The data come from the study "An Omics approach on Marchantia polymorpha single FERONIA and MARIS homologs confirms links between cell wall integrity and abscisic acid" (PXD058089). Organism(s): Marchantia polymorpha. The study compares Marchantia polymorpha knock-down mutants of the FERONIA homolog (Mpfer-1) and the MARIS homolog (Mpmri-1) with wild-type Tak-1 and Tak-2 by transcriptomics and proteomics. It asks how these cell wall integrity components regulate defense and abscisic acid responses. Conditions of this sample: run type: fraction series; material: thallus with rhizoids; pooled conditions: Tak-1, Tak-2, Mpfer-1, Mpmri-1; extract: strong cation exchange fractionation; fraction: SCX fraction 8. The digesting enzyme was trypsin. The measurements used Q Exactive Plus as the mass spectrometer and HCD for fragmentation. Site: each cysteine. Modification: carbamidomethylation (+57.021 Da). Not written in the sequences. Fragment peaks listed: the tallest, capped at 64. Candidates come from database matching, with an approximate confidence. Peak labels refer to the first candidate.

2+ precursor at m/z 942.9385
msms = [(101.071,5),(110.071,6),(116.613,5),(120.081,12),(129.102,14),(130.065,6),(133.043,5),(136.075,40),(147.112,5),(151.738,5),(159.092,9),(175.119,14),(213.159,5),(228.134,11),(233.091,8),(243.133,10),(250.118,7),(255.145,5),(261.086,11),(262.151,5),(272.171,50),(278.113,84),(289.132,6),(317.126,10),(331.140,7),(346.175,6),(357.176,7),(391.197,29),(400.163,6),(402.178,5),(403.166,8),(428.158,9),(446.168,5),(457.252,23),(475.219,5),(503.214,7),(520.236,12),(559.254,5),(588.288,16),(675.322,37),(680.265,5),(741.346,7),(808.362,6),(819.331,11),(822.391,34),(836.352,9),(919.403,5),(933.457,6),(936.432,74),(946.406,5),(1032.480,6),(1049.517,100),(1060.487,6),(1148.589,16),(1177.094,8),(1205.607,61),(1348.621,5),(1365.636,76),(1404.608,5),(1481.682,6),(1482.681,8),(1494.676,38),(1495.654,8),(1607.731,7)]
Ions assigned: 1049.52 (y(9)), 278.11 (b(2)), 1365.64 (y(12)), 936.43 (y(8)), 1205.61 (y(11)), 272.17 (y(2)), 136.08 (imm Y), 1494.68 (y(13)), 675.32 (y(6)), 822.39 (y(7)), 391.20 (b(3)), 457.25 (y(4)), 1148.59 (y(10)), 588.29 (y(5)), 175.12 (y(1)), 520.24 (b(4)), 120.08 (imm F), 819.33 (b(7)-NH3), 261.09 (b(2)-NH3), 228.13 (internal NL), 317.13 (internal CGV), 243.13 (internal LE), 836.35 (b(7)), 403.17 (internal LEC), 503.21 (b(4)-NH3), 357.18 (internal NLE), 250.12 (a(2)), 808.36 (a(7)), 919.40 (y(8)-NH3), 101.07 (imm Q), 255.15 (y(2)-NH3), 133.04 (imm C(cam)), 1348.62 (y(12)-NH3), 213.16 (internal VL), 680.27 (b(5)), 446.17 (internal ECGV)
Putative IDs:
1. YNLECGVLNFSMGQPR	secure
Modifications: only the fixed ones; Elemental formula: C81H125N23O25S2; Calculated mass: 1883.8658 Da; Mass error: -1.8 ppm; Bonds covered: 13 of 15; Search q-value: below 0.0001; Source protein: NAD(P)H-quinone oxidoreductase subunit M, chloroplastic (AXG93_4776s1130, A0A176VSD7); Position in protein: 214-229; Taxon: Marchantia polymorpha; Neutral mass: 1883.862 Da; Order taken from the database: Y1-N2, G13-Q14